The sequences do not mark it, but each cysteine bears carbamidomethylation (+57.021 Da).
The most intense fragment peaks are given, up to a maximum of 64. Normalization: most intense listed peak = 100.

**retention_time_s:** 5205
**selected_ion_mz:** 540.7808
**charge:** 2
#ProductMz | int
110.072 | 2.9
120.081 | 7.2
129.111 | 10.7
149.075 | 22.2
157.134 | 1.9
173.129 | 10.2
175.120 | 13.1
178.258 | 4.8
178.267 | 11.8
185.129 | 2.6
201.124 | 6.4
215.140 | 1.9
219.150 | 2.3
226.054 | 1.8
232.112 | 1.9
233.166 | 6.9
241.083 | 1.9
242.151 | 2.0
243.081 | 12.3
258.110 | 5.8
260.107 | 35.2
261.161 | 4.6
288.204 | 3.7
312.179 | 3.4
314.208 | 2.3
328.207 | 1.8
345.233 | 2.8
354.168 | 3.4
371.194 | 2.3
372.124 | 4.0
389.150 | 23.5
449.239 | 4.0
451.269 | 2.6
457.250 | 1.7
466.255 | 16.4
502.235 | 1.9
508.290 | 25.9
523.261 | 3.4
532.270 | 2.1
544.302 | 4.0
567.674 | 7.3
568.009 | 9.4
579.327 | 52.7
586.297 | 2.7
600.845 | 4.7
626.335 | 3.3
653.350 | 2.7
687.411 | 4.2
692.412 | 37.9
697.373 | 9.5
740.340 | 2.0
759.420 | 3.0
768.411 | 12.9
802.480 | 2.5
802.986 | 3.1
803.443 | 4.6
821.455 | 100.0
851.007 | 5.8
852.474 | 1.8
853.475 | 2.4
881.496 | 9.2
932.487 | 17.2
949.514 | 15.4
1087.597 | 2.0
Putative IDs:
1. MQEIAGYIR | confident
Calculated monoisotopic mass: 1079.5434 Da
Precursor error: +3.4 ppm
Explained intensity: 65%
Cleavages seen: 8 of 8
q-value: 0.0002
Species: Rhizobium etli
Precursor neutral mass: 1079.547 Da
Peak identities: {"157.134": "int IA-CO", "175.120": "y1+", "185.129": "int IA", "232.112": "a2+", "242.151": "int IAG", "243.081": "b2-NH3+", "258.110": "int QE", "260.107": "b2+", "288.204": "y2+", "371.194": "int QEI", "372.124": "b3-NH3+", "389.150": "b3+", "451.269": "y3+", "466.255": "y8-H2O++", "502.235": "b4+", "508.290": "y4+", "532.270": "parent-NH3++", "579.327": "y5+", "692.412": "y6+", "803.443": "y7-H2O+", "821.455": "y7+", "932.487": "y8-NH3+", "949.514": "y8+"}

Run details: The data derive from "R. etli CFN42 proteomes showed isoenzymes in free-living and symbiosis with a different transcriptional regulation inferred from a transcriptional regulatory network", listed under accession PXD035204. Species of origin: Rhizobium etli CFN 42. Conditions of this sample: strain: CFN42; material: bacteroids from root nodules; setting: symbiosis with Phaseolus vulgaris; time: 18 days post-inoculation. The sample was digested using trypsin. These are HCD spectra acquired on LTQ.